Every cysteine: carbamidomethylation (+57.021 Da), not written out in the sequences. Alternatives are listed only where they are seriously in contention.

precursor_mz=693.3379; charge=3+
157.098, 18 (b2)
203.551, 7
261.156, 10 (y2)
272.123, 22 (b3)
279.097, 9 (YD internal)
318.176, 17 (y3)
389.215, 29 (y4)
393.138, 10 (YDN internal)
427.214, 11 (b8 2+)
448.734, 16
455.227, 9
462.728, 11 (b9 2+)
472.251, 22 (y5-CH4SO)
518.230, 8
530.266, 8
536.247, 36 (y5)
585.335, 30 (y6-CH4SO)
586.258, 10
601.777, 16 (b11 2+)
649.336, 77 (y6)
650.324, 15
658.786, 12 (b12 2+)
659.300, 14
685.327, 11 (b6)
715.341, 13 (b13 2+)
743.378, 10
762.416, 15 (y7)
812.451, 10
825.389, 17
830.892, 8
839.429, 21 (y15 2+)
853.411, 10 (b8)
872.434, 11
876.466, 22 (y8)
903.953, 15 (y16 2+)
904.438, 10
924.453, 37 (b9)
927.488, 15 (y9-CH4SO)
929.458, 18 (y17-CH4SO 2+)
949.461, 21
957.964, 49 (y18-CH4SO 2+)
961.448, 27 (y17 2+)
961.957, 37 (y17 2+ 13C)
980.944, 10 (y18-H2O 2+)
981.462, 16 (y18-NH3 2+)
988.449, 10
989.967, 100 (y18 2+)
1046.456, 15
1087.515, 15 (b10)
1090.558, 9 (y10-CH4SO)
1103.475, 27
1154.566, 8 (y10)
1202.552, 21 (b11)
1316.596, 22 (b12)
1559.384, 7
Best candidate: VGDEQRPAAYDNLLM(ox)AGNK 0.99
Modified residues: oxidation on M15 | Chemical formula: C87H140N26O31S | Explained intensity: 78% | Protein match: Staphylococcal nuclease domain-containing protein 1 (RvY_09176-1, A0A1D1VD12) | Protein positions: 464-482 | Observed mass: 2076.992 Da

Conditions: Species listed for the study: Ramazzottius varieornatus and Hypsibius exemplaris. The sample: material: storage cells; treatment: starved 48 h. Proteins were cut into peptides with trypsin. Acquisition: HCD on Orbitrap Exploris 480.